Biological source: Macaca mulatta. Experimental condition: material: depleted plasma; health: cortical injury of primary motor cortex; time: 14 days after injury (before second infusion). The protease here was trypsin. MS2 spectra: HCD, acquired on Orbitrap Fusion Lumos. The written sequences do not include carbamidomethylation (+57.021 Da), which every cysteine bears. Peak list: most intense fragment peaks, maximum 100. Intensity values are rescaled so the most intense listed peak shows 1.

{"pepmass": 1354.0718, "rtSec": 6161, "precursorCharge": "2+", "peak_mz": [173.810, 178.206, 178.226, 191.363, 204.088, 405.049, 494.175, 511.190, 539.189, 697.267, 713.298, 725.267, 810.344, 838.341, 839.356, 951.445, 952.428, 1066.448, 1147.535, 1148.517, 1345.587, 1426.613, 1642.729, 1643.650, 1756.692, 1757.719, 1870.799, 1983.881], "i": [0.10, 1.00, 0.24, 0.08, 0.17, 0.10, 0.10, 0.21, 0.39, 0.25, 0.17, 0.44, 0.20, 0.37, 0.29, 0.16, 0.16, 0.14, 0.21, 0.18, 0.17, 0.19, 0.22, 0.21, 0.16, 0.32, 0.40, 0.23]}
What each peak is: y5 713.298, y9 1147.535, y14 1756.692, b5 539.189, b6 725.267, b7 838.341, b8 951.445, b9 1066.448, b14-H2O 1643.650, a5 511.190, a6 697.267
Match: GNDDHWIIDTDYDTYAVQYSCR - 0.90
Bonds covered: 7 of 21
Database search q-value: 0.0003
Measured neutral mass: 2706.129 Da